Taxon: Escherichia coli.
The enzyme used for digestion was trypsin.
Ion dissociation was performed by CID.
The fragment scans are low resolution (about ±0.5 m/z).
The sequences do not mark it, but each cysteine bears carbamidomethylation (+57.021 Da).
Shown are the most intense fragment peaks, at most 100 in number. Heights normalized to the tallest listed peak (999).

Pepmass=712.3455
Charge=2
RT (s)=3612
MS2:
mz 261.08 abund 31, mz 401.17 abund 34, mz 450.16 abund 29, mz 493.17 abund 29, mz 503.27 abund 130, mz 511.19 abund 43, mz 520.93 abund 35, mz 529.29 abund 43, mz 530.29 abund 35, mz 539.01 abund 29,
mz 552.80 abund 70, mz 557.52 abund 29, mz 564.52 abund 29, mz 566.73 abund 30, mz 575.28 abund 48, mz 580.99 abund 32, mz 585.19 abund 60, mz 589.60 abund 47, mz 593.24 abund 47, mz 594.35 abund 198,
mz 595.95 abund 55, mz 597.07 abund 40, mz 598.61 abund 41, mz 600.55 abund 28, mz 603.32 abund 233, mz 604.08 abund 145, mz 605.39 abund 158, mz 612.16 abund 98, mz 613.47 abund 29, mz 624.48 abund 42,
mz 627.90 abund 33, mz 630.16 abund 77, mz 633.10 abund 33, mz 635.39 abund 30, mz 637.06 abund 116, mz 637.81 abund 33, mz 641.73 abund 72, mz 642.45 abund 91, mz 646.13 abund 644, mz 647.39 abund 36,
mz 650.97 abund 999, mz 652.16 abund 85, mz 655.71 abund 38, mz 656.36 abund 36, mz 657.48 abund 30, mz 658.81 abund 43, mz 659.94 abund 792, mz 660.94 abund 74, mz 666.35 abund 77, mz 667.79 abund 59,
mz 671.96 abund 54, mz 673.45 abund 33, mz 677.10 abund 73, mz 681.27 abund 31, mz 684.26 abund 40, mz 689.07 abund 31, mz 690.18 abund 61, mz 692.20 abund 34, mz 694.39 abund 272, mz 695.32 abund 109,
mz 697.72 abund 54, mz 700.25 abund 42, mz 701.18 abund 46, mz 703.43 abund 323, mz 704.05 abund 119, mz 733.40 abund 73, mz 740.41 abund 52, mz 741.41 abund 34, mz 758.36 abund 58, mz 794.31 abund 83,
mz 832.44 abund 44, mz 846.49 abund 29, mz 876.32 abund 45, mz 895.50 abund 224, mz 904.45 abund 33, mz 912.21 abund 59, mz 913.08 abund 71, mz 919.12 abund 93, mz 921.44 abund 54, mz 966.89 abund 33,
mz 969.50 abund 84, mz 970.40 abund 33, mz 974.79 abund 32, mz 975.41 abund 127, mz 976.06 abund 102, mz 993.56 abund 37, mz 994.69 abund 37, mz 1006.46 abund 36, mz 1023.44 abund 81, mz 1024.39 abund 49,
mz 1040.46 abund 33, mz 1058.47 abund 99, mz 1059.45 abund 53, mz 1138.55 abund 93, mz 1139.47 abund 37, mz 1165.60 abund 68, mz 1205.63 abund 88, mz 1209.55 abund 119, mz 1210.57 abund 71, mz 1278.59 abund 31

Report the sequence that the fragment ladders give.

The precursor m/z of 712.3455 at charge 2+ translates to a neutral mass of 1422.676 Da.

Take water plus a proton (19.018) as the start and read the y series from the C-terminus:
y ion 503.27: +484.25 = unidentified residues
y ion 666.35: +163.08 = Y
y ion 794.31: +127.96 = K/Q
y ion 895.50: +101.19 = T
y ion 1023.44: +127.94 = K/Q
y ion 1138.55: +115.11 = D
y ion 1209.55: +71.00 = A
MH+ exceeds the last y ion by 214.13, corresponding to possibly D + V, or L/I + T (order not shown)

b-ion ladder, read starting at the N-terminus, from a single proton (1.007):
b ion 401.17: +400.16 = unidentified residues
b ion 529.29: +128.12 = K/Q
b ion 758.36: +229.07 = possibly D + N, or K/Q + T (order not shown)
b ion 921.44: +163.08 = Y
b ion 1058.47: +137.03 = H
b ion 1205.63: +147.16 = F
Interval from the last b ion to the full peptide (MH+ less H2O): 200.04 = possibly A + E, or L/I + S, or T + V (order not shown)

Reading, N- to C-terminus: [214.13]AD(K/Q)T(K/Q)YHF[200.04] (unresolved stretches are given as masses).

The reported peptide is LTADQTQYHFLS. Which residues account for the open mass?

- LT: calculated 214.132, observed 214.13
- LS: calculated 200.116, observed 200.04
Total: 1422.678 Da calculated, 1422.676 Da from the precursor.

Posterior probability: 0.99
Matched peaks:
- 401.17: b4
- 503.27: y4
- 511.19: b5-H2O
- 529.29: b5
- 603.32: b10++
- 605.39: y10++
- 650.97: b11-H2O++
- 659.94: b11++
- 666.35: y5
- 703.43: precursor-H2O++
- 740.41: b7-H2O
- 758.36: b7
- 794.31: y6
- 895.50: y7
- 904.45: b8-NH3
- 921.44: b8
- 1006.46: y8-NH3
- 1023.44: y8
- 1024.39: y8 isotope
- 1040.46: b9-H2O
- 1058.47: b9
- 1059.45: b9 isotope
- 1138.55: y9
- 1139.47: y9 isotope
- 1205.63: b10
- 1209.55: y10
- 1210.57: y10 isotope